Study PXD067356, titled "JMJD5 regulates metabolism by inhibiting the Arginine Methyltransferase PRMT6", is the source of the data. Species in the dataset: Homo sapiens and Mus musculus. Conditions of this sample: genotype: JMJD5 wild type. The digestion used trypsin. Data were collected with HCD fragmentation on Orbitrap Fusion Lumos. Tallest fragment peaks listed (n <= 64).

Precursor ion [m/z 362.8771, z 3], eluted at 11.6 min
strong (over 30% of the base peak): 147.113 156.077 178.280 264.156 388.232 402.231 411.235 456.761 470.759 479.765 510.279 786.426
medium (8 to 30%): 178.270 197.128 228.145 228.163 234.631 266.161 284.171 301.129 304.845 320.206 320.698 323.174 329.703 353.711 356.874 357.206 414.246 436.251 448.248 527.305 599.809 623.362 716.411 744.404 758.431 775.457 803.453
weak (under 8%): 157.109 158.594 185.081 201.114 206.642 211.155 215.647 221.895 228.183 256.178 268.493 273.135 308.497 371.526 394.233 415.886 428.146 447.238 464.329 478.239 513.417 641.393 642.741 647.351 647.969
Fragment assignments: 147.113: y1; 284.171: y2; 447.238: y3; 256.178: b2; 206.642: b3++; 527.305: b4; 264.156: b4++; 320.698: b5++; 803.453: b6; 402.231: b6++; 470.759: b7++; 266.161: y2-H2O; 456.761: y7-H2O++; 510.279: b4-NH3; 623.362: b5-NH3; 786.426: b6-NH3; 228.183: a2; 775.457: a6; 356.874: p-H2O+++; 357.206: p-NH3+++; 273.135: internal YH-CO; 301.129: internal YH
Rank 1: RVRDLYHK - very high, 99%
Mods: none; Chemical formula: C48H79N17O12; Calculated mass: 1085.6094 Da; Share of listed intensity explained: 50%; Backbone bonds with an ion: 6 of 7; Measured neutral mass: 1085.609 Da